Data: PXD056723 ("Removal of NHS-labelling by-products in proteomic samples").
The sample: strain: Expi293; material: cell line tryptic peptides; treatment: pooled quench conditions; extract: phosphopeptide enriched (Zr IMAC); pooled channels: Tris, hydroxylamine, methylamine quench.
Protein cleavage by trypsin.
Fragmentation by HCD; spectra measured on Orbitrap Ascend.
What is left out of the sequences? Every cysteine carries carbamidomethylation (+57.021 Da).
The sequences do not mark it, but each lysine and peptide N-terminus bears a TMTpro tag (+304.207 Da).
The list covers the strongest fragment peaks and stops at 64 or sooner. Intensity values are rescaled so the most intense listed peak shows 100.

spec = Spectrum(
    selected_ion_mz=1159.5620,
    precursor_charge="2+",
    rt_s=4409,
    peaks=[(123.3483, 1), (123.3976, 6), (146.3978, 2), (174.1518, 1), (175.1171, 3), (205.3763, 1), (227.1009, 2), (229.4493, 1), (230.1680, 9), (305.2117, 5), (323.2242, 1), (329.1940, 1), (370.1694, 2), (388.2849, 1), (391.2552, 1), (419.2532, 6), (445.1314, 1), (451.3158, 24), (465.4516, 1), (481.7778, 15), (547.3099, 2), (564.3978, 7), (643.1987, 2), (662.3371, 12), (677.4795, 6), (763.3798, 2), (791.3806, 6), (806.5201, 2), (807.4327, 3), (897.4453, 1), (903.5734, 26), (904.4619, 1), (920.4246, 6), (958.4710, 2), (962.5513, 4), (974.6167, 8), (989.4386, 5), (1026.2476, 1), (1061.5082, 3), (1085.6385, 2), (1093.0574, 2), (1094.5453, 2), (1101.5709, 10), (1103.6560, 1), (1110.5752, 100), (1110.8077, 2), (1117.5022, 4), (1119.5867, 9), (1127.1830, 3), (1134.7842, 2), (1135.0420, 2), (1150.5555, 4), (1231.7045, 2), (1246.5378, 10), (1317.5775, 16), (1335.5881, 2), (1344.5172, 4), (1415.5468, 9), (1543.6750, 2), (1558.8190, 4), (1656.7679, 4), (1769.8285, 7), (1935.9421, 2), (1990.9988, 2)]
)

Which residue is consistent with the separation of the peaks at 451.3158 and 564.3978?
The observed gap, 113.0820, agrees with the residue mass of leucine or isoleucine (L/I), 113.0841.

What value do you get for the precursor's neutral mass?
First m/z − 1.00728, then × 2: 2317.109 Da.

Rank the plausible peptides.
NQDEES[+79.9663]QEAPELLK [99%]

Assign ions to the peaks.
- 227.1009: internal PE
- 305.2117: whole tag
- 391.2552: a1
- 419.2532: b1
- 451.3158: y1
- 547.3099: b2
- 564.3978: y2
- 662.3371: b3
- 677.4795: y3
- 763.3798: a4
- 791.3806: b4
- 806.5201: y4
- 903.5734: y5
- 920.4246: b5
- 974.6167: y6
- 989.4386: b6-H3PO4
- 1085.6385: y7-H2O
- 1103.6560: y7
- 1110.5752: p-H3PO4++
- 1117.5022: b7-H3PO4
- 1150.5555: p-H2O++
- 1231.7045: y8
- 1246.5378: b8-H3PO4
- 1317.5775: b9-H3PO4
- 1344.5172: b8
- 1415.5468: b9
- 1543.6750: b11-H3PO4
- 1558.8190: y11-H3PO4
- 1656.7679: b12-H3PO4
- 1769.8285: b13-H3PO4

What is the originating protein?
ATP-binding cassette sub-family F member 1 (ABCF1, Q8NE71, Homo sapiens), residues 590 to 603 (not unique: other genes encoding it, 1).

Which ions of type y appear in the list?
y1, y2, y3, y4, y5, y6, y7 and y8.